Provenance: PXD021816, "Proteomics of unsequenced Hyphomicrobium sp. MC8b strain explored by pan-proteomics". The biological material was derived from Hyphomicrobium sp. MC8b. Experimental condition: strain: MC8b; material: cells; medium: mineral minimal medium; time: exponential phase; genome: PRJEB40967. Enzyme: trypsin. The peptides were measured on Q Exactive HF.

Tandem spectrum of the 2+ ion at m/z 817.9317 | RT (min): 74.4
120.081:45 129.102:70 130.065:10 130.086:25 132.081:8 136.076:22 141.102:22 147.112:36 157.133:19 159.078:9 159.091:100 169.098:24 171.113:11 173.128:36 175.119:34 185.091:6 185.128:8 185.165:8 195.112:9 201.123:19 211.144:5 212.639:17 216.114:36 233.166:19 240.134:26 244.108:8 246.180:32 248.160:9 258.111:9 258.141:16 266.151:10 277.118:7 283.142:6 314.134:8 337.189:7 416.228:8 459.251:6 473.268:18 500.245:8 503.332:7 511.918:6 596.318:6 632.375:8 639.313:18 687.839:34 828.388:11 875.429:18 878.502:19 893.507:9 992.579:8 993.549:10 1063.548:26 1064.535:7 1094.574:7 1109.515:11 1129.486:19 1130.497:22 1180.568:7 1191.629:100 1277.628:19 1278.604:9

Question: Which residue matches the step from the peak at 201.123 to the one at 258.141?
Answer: Peak-to-peak difference 57.018; matches glycine (G), residue mass 57.021.

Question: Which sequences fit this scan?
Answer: SLGWPTDFVELSRK
Confidence: 0.99

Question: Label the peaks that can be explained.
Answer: 120.08 immonium F | 129.10 y1-H2O | 130.09 y1-NH3 | 147.11 y1 | 159.09 immonium W | 173.13 a2 | 201.12 b2 | 240.13 b3-H2O | 258.14 b3 | 314.13 int(PTD) | 503.33 y4 | 596.32 y10++ | 632.38 y5 | 878.50 y7 | 993.55 y8 | 1094.57 y9 | 1191.63 y10